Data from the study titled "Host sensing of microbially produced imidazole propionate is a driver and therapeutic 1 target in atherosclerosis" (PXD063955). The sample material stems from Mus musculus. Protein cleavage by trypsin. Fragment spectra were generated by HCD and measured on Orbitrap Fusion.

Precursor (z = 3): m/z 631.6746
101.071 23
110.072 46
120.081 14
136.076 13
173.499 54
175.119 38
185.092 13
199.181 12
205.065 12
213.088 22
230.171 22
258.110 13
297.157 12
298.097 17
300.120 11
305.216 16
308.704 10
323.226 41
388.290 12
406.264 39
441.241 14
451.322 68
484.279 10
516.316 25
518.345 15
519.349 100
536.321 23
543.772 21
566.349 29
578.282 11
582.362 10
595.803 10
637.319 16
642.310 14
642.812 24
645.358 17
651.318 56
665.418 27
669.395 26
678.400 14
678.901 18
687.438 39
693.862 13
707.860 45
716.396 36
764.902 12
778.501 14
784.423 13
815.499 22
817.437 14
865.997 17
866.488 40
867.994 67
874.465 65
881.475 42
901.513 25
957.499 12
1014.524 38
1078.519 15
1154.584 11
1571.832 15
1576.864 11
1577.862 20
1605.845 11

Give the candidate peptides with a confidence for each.
(tmtpro)-TLPAQGM(ox)GTAEVLER
Estimated confidence: 99%

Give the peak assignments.
- 175.119: y1
- 516.316: y4
- 645.358: y5
- 716.396: y6
- 817.437: y7
- 874.465: y8
- 1078.519: y10
- 406.264: b1
- 519.349: b2
- 687.438: b4
- 815.499: b5
- 957.499: y9-CH4SO
- 1014.524: y10-CH4SO
- 297.157: int. PAQ
- 101.071: Imm-Q
- 305.216: tag ion

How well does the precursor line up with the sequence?
The m/z should be 631.6739 in theory, so the error is +1.1 ppm.

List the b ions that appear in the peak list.
b1, b2, b4 and b5.

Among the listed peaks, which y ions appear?
y1, y4, y5, y6, y7, y8 and y10.